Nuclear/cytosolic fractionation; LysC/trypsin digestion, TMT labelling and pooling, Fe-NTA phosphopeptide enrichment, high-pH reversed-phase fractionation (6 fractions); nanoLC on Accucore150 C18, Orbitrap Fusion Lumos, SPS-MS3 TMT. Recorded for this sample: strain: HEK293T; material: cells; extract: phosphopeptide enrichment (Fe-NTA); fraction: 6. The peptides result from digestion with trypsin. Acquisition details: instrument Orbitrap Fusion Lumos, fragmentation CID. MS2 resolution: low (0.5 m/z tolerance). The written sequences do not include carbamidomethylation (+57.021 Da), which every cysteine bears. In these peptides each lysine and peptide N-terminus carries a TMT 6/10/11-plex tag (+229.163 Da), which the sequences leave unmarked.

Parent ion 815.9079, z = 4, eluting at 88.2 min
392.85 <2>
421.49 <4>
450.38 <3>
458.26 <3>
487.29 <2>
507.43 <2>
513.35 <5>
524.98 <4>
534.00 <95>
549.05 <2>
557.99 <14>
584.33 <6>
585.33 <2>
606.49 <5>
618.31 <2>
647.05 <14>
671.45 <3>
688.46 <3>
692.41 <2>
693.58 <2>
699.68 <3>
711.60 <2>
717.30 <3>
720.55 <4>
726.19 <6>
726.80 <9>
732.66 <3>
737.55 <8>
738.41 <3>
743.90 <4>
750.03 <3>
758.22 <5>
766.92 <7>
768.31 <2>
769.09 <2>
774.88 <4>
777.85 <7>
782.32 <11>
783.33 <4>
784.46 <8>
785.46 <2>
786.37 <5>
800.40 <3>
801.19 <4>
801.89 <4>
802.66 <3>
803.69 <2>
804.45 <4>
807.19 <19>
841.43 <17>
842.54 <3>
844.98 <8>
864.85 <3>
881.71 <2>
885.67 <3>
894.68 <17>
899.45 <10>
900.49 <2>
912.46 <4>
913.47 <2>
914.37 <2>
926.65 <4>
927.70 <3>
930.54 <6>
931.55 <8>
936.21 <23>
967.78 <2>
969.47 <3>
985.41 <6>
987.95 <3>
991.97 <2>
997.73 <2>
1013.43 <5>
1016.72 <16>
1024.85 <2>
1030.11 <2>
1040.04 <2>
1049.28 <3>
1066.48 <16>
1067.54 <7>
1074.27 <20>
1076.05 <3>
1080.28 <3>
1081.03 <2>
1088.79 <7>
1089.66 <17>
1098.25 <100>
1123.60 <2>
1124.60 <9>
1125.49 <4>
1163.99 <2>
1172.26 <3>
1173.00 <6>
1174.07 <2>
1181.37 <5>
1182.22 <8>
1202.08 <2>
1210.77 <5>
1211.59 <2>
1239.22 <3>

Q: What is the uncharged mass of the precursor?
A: First m/z − 1.00728, then × 4: 3259.602 Da.

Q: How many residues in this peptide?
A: A total of 29 residues.

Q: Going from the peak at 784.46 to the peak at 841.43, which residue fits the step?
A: The two peaks differ by 56.97; this matches glycine (G), residue mass 57.02.

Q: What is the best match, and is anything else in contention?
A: GLLASDLNTDGDMRVT[+79.9663]PEPGAGPTQGLLR
Match confidence: almost certain, 99%

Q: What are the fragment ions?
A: {"458.26": "y4+", "513.35": "b3+", "534.00": "y11++", "557.99": "b9++", "584.33": "b4+", "585.33": "b4+ M+1", "647.05": "y13++", "671.45": "b5+", "784.46": "y7+", "785.46": "y7+ M+1", "786.37": "b6+", "841.43": "y8+", "842.54": "y8+ M+1", "894.68": "b15++", "899.45": "b7+", "900.49": "b7+ M+1", "912.46": "y9+", "913.47": "y9+ M+1", "936.21": "b16-H3PO4++", "969.47": "y10+", "1013.43": "b8+", "1016.72": "y19++", "1066.48": "y11+", "1067.54": "y11+ M+1", "1074.27": "y20++", "1098.25": "b18++", "1124.60": "y21++"}

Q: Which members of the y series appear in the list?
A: y4, y7, y8, y9, y10, y11, y13, y19, y20 and y21.

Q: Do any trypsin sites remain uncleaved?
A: After R14; 1 in total.

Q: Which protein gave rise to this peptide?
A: Transcriptional repressor p66-alpha (GATAD2A, Q86YP4), residues 34 to 62.